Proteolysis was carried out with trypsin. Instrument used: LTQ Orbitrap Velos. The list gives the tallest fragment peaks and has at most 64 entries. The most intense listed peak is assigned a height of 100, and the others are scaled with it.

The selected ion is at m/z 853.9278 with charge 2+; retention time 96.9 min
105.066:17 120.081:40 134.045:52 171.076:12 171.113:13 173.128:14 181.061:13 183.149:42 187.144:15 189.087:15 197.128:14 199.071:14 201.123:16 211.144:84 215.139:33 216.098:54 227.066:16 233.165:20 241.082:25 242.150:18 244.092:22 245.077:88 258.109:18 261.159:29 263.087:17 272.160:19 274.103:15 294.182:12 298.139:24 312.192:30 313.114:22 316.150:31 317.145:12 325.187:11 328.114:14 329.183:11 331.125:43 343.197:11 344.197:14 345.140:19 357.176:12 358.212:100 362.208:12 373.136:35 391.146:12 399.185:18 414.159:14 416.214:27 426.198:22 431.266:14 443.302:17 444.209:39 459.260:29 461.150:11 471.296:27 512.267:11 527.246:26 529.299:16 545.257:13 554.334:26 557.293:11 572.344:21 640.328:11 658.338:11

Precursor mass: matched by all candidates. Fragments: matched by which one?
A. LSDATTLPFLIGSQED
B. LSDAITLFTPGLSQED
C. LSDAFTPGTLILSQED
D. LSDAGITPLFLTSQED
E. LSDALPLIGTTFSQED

Choice D (LSDAGITPLFLTSQED).

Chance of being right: 99%
What each peak is: 134.045 [y1], 263.087 [y2], 391.146 [y3], 201.123 [b2], 316.150 [b3], 444.209 [b5], 557.293 [b6], 658.338 [b7], 245.077 [y2-H2O], 373.136 [y3-H2O], 461.150 [y4-NH3], 298.139 [b3-H2O], 426.198 [b5-H2O], 640.328 [b7-H2O], 173.128 [a2], 416.214 [a5], 529.299 [a6], 242.150 [internal AGI], 244.092 [internal DAG], 272.160 [internal GIT], 274.103 [internal SDA], 294.182 [internal ITP-H2O], 312.192 [internal ITP], 317.145 [internal TSQ], 331.125 [internal SDAG], 343.197 [internal AGIT], 344.197 [internal FLT-H2O], 345.140 [internal SQE], 357.176 [internal DAGI], 358.212 [internal PLF], 362.208 [internal FLT], 459.260 [internal TPLF], 471.296 [internal PLFL], 572.344 [internal PLFLT], 120.081 [F immonium]